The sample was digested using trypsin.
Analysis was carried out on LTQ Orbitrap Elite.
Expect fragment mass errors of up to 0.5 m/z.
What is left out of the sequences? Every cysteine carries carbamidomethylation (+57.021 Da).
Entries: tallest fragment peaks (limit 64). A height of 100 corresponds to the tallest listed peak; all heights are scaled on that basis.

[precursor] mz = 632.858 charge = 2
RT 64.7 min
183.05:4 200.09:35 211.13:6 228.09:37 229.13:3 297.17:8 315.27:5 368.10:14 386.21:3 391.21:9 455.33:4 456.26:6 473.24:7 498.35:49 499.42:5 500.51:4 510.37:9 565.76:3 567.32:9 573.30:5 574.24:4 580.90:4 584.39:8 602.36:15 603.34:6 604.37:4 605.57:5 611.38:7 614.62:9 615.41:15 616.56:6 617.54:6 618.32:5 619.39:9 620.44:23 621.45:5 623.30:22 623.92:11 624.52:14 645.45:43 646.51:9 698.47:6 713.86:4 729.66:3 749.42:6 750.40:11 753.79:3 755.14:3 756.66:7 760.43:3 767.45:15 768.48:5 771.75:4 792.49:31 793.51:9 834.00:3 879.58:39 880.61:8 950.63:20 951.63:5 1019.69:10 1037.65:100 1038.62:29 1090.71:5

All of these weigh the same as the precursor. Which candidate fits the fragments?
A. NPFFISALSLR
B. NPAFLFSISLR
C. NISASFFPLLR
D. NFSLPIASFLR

NISASFFPLLR, labeled C. Matched b and y ions stand at 3 for A, 1 for B, 13 for C and 2 for D.

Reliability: high
Peak annotations:
a2+	200.09
b2-NH3+	211.13
b2+	228.09
b3-H2O+	297.17
b3+	315.27
b4+	386.21
b5-H2O+	455.33
b5-NH3+	456.26
b5+	473.24
y4+	498.35
y4+ M+1	499.42
y9-H2O++	510.37
b6-H2O+	602.36
b6+	620.44
b6+ M+1	621.45
prec-H2O++	623.92
y5+	645.45
y5+ M+1	646.51
b7-H2O+	749.42
b7-NH3+	750.40
b7+	767.45
b7+ M+1	768.48
y6+	792.49
y6+ M+1	793.51
y7+	879.58
y7+ M+1	880.61
y8+	950.63
y8+ M+1	951.63
y9-H2O+	1019.69
y9+	1037.65
y9+ M+1	1038.62
b10+	1090.71